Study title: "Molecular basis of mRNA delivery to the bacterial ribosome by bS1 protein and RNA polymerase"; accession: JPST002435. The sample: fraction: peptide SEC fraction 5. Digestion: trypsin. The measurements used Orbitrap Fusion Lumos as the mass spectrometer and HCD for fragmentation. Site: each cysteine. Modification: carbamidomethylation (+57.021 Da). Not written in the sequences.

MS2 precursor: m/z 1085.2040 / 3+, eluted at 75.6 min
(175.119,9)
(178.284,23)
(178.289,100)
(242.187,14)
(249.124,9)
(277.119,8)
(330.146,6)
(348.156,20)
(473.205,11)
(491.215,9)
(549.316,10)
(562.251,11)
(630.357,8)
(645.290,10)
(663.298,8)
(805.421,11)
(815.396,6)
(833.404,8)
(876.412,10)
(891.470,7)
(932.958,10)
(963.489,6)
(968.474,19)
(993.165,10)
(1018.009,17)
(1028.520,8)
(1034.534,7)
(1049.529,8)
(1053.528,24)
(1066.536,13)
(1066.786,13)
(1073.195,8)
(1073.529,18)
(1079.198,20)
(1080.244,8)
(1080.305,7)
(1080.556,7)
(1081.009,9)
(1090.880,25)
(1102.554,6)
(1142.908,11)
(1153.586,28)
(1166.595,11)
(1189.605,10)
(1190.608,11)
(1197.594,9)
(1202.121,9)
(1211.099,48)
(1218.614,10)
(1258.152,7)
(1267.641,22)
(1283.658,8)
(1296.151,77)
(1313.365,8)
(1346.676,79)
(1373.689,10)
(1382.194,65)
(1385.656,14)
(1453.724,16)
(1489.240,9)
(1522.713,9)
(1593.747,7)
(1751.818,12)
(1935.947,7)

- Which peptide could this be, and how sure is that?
  EFAE(me)ATGIDSLAVAIGTAHGMYASAPALDFSR [good, 90%]

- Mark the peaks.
  175.12 [y(1)] | 249.12 [a(2)] | 277.12 [b(2)] | 330.15 [b(3)-H2O] | 348.16 [b(3)] | 473.21 [b(4)-H2O] | 491.22 [b(4)] | 562.25 [b(5)] | 645.29 [b(6)-H2O] | 663.30 [b(6)] | 805.42 [y(7)] | 815.40 [b(8)-H2O] | 833.40 [b(8)] | 876.41 [y(17) 2+] | 932.96 [y(18) 2+] | 963.49 [y(9)] | 968.47 [y(19) 2+] | 993.17 [y(30) 3+] | 1018.01 [y(20) 2+] | 1034.53 [y(10)] | 1053.53 [y(21) 2+] | 1079.20 [precursor-H2O 3+] | 1153.59 [y(23) 2+] | 1197.59 [y(11)] | 1211.10 [y(24) 2+] | 1267.64 [y(25) 2+] | 1296.15 [y(26) 2+] | 1346.68 [y(27) 2+] | 1373.69 [y(28)-NH3 2+] | 1382.19 [y(28) 2+] | 1385.66 [y(13)] | 1453.72 [y(29) 2+] | 1489.24 [y(30) 2+] | 1522.71 [y(14)] | 1593.75 [y(15)] | 1751.82 [y(17)] | 1935.95 [y(19)]